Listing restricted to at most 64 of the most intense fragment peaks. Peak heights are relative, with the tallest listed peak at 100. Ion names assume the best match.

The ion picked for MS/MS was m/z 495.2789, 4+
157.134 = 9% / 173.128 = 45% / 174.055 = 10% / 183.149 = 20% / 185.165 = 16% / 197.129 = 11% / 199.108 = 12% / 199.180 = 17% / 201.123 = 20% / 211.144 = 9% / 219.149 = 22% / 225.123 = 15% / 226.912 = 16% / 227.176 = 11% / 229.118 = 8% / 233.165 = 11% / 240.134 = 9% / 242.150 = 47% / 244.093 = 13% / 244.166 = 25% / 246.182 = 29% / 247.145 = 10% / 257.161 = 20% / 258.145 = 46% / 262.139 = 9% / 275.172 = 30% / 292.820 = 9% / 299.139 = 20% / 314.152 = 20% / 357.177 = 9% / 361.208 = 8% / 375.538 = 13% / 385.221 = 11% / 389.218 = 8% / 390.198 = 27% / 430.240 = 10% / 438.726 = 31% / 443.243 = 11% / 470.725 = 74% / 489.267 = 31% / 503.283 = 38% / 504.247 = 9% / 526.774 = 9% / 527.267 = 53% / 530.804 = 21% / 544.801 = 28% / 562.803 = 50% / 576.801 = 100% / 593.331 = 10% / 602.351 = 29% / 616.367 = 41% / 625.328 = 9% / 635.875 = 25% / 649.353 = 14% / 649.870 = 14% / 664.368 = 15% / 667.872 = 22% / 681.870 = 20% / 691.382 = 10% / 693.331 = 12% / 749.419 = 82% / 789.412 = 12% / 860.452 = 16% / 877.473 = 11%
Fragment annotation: 275.17 is y2 +QK, 390.20 is y3 +D, 503.28 is y4 +L, 616.37 is y5 +L, 385.22 is b3 +IRD, 470.73 is b7^2, 314.15 is b7^3, 527.27 is b8^2 +I, 576.80 is b9^2 +V, 625.33 is b10^2 +P, 681.87 is b11^2 +I, 257.16 is y2-H2O, 258.15 is y2-NH3, 357.18 is int LDQ
Peptide call: IRDHM[Oxidation]RN[Deamidated]IVPILLDQK
Assignment confidence: 90%
Not ruled out: none in contention
Modified residues: oxidation on M5 and deamidation on N7
Elemental formula: C86H148N26O25S
Error: +1.8 ppm
Cleavages seen: 9 of 15
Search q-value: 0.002
Observed mass: 1977.086 Da
Order taken from the database: I1-D3, H4-N7, Q15-K16

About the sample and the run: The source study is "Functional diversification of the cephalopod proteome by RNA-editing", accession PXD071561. Sample source (organism): Doryteuthis pealeii. Enzymatic digestion was performed using trypsin. Recorded with HCD fragmentation (instrument: Orbitrap Exploris 480).